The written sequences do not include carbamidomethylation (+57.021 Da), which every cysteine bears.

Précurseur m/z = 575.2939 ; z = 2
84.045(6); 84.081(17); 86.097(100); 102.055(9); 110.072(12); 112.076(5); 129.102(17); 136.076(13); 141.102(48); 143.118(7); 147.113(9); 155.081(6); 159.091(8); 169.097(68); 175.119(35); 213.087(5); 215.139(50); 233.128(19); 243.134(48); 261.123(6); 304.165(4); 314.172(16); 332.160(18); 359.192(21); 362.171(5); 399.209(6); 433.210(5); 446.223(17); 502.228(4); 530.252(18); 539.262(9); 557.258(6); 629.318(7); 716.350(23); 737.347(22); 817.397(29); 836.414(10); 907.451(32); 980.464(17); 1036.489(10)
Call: IEAVYQSPDK
Est. probability: 99%
Chemical formula: C51H80N12O18
Monoisotopic mass: 1148.5714 Da
Mass error: +1.6 ppm
Matched intensity: 53%
Taxon: Myxococcus xanthus
Precursor neutral mass: 1148.573 Da
Fragment assignments: 86.097 -> imm L/I; 215.139 -> a2; 243.134 -> b2; 907.451 -> y8; 737.347 -> y6; 359.192 -> y3; 84.081 -> imm K-NH3; 446.223 -> y4; 129.102 -> y1-H2O; 314.172 -> b3; 136.076 -> imm Y; 1036.489 -> y9; 836.414 -> y7; 147.113 -> y1; 102.055 -> imm E; 84.045 -> imm E-H2O; 557.258 -> y5-NH3; 213.087 -> internal PD

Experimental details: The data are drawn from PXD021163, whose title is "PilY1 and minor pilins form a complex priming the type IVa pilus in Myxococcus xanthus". The sample was prepared from Myxococcus xanthus DK 1622. The sample: strain: DK1622 derivative. The proteins underwent trypsin digestion. Which instrument? Q Exactive.